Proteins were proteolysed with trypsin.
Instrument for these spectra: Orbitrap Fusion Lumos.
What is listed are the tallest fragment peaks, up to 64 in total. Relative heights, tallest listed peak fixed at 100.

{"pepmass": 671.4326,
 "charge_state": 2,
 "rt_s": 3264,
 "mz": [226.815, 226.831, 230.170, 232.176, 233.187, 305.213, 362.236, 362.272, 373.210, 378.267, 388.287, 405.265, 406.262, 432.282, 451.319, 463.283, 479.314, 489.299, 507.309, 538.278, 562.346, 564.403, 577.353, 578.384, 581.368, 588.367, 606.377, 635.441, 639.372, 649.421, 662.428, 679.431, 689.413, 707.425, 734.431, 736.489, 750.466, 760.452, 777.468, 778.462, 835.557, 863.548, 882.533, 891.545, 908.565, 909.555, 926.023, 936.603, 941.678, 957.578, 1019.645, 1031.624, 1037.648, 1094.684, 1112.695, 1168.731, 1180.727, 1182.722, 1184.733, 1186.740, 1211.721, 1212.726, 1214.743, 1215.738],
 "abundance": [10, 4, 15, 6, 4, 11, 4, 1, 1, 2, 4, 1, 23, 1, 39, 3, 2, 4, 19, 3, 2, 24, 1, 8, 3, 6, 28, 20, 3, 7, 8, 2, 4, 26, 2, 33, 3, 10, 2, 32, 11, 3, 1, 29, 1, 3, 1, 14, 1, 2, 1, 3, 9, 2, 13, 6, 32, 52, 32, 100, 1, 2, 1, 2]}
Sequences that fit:
#1 (+304.21)-TTVTALK(+304.21) (99%)
Modifications: a TMTpro tag on the N-terminus and a TMTpro tag on K7; Chemical formula: C48[13C]14H110N10[15N]4O17; Theoretical neutral mass: 1340.8524 Da; Precursor error: -1.3 ppm; Matched intensity: 52%; Bonds covered: 6 of 6; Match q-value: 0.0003; Measured neutral mass: 1340.851 Da
Interpreted peaks: 305.213 [whole tag] | 373.210 [int. TVTA] | 378.267 [a1] | 406.262 [b1] | 451.319 [y1] | 479.314 [a2] | 489.299 [b2-H2O] | 507.309 [b2] | 564.403 [y2] | 578.384 [a3] | 588.367 [b3-H2O] | 606.377 [b3] | 635.441 [y3] | 662.428 [p-H2O++] | 679.431 [a4] | 689.413 [b4-H2O] | 707.425 [b4] | 736.489 [y4] | 750.466 [a5] | 760.452 [b5-H2O] | 778.462 [b5] | 835.557 [y5] | 863.548 [a6] | 891.545 [b6] | 936.603 [y6]